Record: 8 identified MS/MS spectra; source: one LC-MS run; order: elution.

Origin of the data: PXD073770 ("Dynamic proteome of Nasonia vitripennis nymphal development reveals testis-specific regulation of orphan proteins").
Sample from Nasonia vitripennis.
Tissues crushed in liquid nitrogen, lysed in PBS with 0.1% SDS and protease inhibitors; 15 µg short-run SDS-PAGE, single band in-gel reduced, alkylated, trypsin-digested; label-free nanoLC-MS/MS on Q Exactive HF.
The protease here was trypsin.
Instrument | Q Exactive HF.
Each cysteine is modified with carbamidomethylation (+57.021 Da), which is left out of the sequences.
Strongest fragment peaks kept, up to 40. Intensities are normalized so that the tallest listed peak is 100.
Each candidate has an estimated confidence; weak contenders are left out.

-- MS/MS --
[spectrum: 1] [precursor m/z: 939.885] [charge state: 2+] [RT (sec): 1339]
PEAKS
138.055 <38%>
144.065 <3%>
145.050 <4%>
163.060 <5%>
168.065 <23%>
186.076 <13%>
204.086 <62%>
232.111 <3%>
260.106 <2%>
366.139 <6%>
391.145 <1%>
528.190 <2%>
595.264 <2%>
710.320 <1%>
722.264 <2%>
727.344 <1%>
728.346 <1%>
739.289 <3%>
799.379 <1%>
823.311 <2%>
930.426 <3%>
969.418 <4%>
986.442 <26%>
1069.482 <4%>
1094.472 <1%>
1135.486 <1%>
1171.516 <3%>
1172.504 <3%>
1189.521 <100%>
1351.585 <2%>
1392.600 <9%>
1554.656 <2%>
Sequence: CVMAN[+892.3172]YTK
Assignment confidence: fairly confident, 90%
Alternative assignments: none
Share of listed intensity explained: 90%
Order not fixed by the main ion series: C1-V2, A4-Y6, T7-K8
Annotation: y6+ (727.344), b2+ (260.106), b3+ (391.145), b6+ (739.289), y6-NH3+ (710.320), b6-NH3+ (722.264), b7-NH3+ (823.311), a2+ (232.111), HexNAc fragment oxonium (138.055), HexNAc fragment oxonium (144.065), HexNAc-2H2O oxonium (168.065), HexNAc-H2O oxonium (186.076), HexNAc oxonium (204.086), HexHexNAc oxonium (366.139), Hex2HexNAc oxonium (528.190), Y1++ (595.264), Y0+ (986.442), Y1+ (1189.521), Y2+ (1392.600), Y3+ (1554.656)

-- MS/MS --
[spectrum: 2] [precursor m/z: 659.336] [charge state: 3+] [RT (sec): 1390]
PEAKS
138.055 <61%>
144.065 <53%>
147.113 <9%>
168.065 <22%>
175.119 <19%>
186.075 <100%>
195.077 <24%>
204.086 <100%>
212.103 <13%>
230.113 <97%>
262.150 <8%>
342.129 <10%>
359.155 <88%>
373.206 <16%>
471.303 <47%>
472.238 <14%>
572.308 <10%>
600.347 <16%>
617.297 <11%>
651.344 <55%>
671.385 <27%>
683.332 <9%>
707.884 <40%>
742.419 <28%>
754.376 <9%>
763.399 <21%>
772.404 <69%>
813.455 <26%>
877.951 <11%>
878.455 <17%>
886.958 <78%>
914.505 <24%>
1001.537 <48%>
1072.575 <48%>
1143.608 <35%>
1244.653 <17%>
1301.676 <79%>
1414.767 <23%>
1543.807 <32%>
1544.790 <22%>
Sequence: TQEIGTAASTAAAEPAKR, carrying O-linked sugar of composition HexNAc1 (+203.079 Da) at an undetermined site
Assignment confidence: fairly confident, 90%
Alternative assignments: none
Annotation: y1+ (175.119), y4+ (471.303), y5+ (600.347), y6+ (671.385), y7+ (742.419), y8+ (813.455), y9+ (914.505), y10+ (1001.537), y11+ (1072.575), y12+ (1143.608), y12++ (572.308), y13+ (1244.653), y14+ (1301.676), y14++ (651.344), y15+ (1414.767), y15++ (707.884), y16+ (1543.807), y16++ (772.404), b2+ (230.113), b3+ (359.155), b4+ (472.238), y16-H2O++ (763.399), b2-H2O+ (212.103), b3-NH3+ (342.129), b7-H2O+ (683.332), b8-H2O+ (754.376), HexNAc fragment oxonium (138.055), HexNAc fragment oxonium (144.065), HexNAc-2H2O oxonium (168.065), HexNAc-H2O oxonium (186.075), HexNAc oxonium (204.086), Y0++ (886.958)

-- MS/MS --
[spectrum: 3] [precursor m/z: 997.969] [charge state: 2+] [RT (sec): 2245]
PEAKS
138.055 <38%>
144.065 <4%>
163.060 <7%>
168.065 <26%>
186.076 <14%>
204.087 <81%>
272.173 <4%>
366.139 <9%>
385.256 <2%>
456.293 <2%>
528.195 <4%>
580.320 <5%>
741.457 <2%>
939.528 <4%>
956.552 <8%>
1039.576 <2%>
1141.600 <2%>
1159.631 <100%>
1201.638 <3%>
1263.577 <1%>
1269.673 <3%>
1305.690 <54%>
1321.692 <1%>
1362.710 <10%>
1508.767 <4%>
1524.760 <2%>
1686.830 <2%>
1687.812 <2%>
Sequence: TN[+1038.3751]ATLALPR
Assignment confidence: fairly confident, 90%
Alternative assignments: none
Share of listed intensity explained: 94%
Order not fixed by the main ion series: T1-N2, A3-L5, P8-R9
Annotation: y2+ (272.173), y3+ (385.256), y4+ (456.293), y7+ (741.457), HexNAc fragment oxonium (138.055), HexNAc fragment oxonium (144.065), HexNAc-2H2O oxonium (168.065), HexNAc-H2O oxonium (186.076), HexNAc oxonium (204.087), HexHexNAc oxonium (366.139), Hex2HexNAc oxonium (528.195), Y1++ (580.320), Y0+ (956.552), Y1+ (1159.631), Y1+Fuc+ (1305.690), Y2+ (1362.710), Y2+Fuc+ (1508.767), Y3+ (1524.760), Y4+ (1686.830)

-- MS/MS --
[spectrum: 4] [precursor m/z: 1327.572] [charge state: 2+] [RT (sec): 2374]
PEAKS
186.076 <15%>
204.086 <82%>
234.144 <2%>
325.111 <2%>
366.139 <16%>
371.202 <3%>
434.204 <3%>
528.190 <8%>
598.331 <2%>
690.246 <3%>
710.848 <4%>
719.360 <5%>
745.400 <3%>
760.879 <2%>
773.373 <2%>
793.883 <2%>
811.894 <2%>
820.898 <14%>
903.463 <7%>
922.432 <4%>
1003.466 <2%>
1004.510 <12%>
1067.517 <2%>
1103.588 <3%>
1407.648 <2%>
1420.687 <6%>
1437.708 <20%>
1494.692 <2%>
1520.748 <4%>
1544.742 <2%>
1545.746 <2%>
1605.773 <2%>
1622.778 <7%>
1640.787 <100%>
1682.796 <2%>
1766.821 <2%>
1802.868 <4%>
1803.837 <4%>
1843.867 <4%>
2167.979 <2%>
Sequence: GYN[+1216.4229]VTGTFNIHSK
Assignment confidence: fairly confident, 90%
Alternative assignments: none
Share of listed intensity explained: 85%
Order not fixed by the main ion series: G1-N3, G6-T7, N9-I10, S12-K13
Annotation: y2+ (234.144), y3+ (371.202), y5+ (598.331), y6+ (745.400), y8+ (903.463), y9+ (1004.510), y10+ (1103.588), b4+ (434.204), b10+ (1067.517), HexNAc-H2O oxonium (186.076), HexNAc oxonium (204.086), HexHexNAc oxonium (366.139), Hex2HexNAc oxonium (528.190), Y0++ (719.360), Y1++ (820.898), Y2++ (922.432), Y3++ (1003.466), Y0+ (1437.708), Y1+ (1640.787), Y2+ (1843.867), Y4+ (2167.979)

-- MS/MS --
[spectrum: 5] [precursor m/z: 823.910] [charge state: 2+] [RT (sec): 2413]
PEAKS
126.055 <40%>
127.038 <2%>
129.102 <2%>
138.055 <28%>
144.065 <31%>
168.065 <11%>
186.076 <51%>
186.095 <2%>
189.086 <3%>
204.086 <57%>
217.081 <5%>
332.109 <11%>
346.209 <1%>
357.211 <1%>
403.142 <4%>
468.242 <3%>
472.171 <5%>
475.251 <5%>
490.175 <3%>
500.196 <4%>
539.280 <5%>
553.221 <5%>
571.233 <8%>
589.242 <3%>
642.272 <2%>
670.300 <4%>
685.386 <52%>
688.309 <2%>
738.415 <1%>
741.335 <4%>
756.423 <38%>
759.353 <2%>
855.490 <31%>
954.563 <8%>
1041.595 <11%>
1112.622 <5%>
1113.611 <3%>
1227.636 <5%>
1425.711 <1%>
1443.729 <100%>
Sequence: SEDASVVAPIEQAK, carrying O-linked sugar of composition HexNAc1 (+203.079 Da) at an undetermined site
Assignment confidence: fairly confident, 90%
Alternative assignments: none
Annotation: y3+ (346.209), y4+ (475.251), y6+ (685.386), y7+ (756.423), y8+ (855.490), y9+ (954.563), y10+ (1041.595), y11+ (1112.622), y12+ (1227.636), b2+ (217.081), b3+ (332.109), b4+ (403.142), b5+ (490.175), b6+ (589.242), b7+ (688.309), b8+ (759.353), y1-H2O+ (129.102), y7-H2O+ (738.415), b5-H2O+ (472.171), b6-H2O+ (571.233), b7-H2O+ (670.300), b8-H2O+ (741.335), a2+ (189.086), HexNAc fragment oxonium (138.055), HexNAc fragment oxonium (144.065), HexNAc-2H2O oxonium (168.065), HexNAc-H2O oxonium (186.076), HexNAc oxonium (204.086), Y0+ (1443.729), int. ASVV (357.211), int. PIEQ (468.242), int. PIEQA (539.280)

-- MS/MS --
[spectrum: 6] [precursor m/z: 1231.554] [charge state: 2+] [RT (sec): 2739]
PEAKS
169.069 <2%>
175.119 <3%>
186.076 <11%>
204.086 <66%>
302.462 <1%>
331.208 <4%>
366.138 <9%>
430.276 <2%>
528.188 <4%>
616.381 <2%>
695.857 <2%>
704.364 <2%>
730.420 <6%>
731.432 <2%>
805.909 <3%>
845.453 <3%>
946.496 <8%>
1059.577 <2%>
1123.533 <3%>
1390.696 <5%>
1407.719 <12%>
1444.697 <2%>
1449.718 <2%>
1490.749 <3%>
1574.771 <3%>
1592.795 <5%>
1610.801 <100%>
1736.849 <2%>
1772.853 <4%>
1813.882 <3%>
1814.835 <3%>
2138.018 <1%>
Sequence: YAN[+1054.3700]LTDNSVVGVR
Assignment confidence: fairly confident, 90%
Alternative assignments: none
Share of listed intensity explained: 86%
Order not fixed by the main ion series: Y1-N3, S8-V9, G11-V12
Annotation: y1+ (175.119), y3+ (331.208), y4+ (430.276), y6+ (616.381), y7+ (730.420), y8+ (845.453), y9+ (946.496), y10+ (1059.577), HexNAc-H2O oxonium (186.076), HexNAc oxonium (204.086), HexHexNAc oxonium (366.138), Hex2HexNAc oxonium (528.188), Y0++ (704.364), Y1++ (805.909), Y0+ (1407.719), Y1+ (1610.801), Y2+ (1813.882)

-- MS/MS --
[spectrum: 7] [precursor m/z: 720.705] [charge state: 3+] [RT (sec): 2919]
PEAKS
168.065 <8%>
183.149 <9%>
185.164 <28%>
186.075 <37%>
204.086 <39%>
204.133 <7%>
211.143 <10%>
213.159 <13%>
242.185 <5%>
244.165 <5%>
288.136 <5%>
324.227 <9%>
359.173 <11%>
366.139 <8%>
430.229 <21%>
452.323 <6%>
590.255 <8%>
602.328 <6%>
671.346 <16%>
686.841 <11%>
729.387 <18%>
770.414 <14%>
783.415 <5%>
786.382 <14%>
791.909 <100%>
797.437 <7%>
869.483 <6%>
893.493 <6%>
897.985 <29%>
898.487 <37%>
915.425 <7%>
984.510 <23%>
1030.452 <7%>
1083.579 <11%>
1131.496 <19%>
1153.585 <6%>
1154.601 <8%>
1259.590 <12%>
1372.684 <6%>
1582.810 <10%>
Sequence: VLPILKT[+365.1322]DEPVCPEGK
Assignment confidence: fairly confident, 90%
Alternative assignments: none
Share of listed intensity explained: 76%
Order not fixed by the main ion series: V1-L2, P3-I4, P10-V11, P13-E14, G15-K16
Annotation: y2+ (204.133), y4+ (430.229), y5+ (590.255), y7+ (786.382), y8+ (915.425), y9+ (1030.452), y10+ (1131.496), y11+ (1259.590), y12+ (1372.684), y12++ (686.841), y14+ (1582.810), y14++ (791.909), b2+ (213.159), b6-NH3++ (324.227), a2+ (185.164), HexNAc-2H2O oxonium (168.065), HexNAc-H2O oxonium (186.075), HexNAc oxonium (204.086), HexHexNAc oxonium (366.139), Y0++ (897.985), int. LP-CO (183.149), int. LP (211.143), int. LK (242.185), int. PILK (452.323), Y0++ isotope (898.487)

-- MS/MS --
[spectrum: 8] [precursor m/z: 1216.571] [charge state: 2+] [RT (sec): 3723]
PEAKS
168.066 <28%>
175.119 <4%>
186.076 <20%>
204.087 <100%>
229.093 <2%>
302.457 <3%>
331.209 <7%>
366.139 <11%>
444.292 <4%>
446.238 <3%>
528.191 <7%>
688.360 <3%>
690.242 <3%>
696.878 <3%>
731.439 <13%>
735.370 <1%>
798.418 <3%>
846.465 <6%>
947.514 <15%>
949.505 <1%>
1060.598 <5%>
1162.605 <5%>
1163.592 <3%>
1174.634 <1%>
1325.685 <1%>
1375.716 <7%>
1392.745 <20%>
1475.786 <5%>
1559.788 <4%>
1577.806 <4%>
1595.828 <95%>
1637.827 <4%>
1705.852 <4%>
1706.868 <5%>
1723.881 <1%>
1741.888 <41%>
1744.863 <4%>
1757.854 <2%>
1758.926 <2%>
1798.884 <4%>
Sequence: FAN[+1038.3751]ITDSSIIGVR as its M+1 isotope
Assignment confidence: fairly confident, 90%
Alternative assignments: none
Share of listed intensity explained: 85%
Order not fixed by the main ion series: F1-A2, S7-I9, G11-V12
Annotation: y1+ (175.119), y3+ (331.209), y4+ (444.292), y7+ (731.439), y8+ (846.465), y9+ (947.514), y10+ (1060.598), y11+ (1174.634), b4+ (446.238), HexNAc-2H2O oxonium (168.066), HexNAc-H2O oxonium (186.076), HexNAc oxonium (204.087), HexHexNAc oxonium (366.139), Hex2HexNAc oxonium (528.191), Y0++ (696.878), Y1++ (798.418), Y0+ (1392.745), Y1+ (1595.828), Y1+Fuc+ (1741.888)